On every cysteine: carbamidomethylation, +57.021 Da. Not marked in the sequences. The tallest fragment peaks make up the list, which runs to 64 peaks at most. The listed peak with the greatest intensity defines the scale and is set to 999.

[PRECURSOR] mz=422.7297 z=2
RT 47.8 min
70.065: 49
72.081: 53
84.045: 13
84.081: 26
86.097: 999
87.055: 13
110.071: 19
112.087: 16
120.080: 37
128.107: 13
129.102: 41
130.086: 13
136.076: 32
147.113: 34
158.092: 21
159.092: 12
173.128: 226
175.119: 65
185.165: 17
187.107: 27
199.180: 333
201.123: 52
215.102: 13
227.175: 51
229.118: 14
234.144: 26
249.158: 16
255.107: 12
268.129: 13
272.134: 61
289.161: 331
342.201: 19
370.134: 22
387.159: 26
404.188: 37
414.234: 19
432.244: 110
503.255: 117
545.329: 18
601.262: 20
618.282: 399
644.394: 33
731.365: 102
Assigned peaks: 175.12 (y1), 289.16 (y2), 404.19 (y3), 503.26 (y4), 618.28 (y5), 731.37 (y6), 227.18 (b2), 342.20 (b3), 158.09 (y1-NH3), 272.13 (y2-NH3), 387.16 (y3-NH3), 601.26 (y5-NH3), 199.18 (a2), 187.11 (DV-CO internal), 201.12 (LD-CO internal), 215.10 (DV internal), 229.12 (LD internal), 72.08 (V immonium), 86.10 (L/I immonium), 87.06 (N immonium), 112.09 (R-NH3 immonium)
Sequence: LLDVDNR [99%]
Modifications: none
Elemental formula: C35H61N11O13
Mass error: -0.2 ppm
Intensity explained: 78%
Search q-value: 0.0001
Precursor neutral mass: 843.445 Da
Order not shown by the fragments: none

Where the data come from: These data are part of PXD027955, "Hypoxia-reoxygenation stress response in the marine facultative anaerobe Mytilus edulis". The sample is from Mytilus edulis. Sample conditions: material: digestive gland mitochondria; extract: phosphoprotein enrichment; treatment: hypoxia-reoxygenation (10 min anoxia, 15 min reoxygenation). Enzyme used for proteolysis: trypsin. The mass spectrometer was Q Exactive.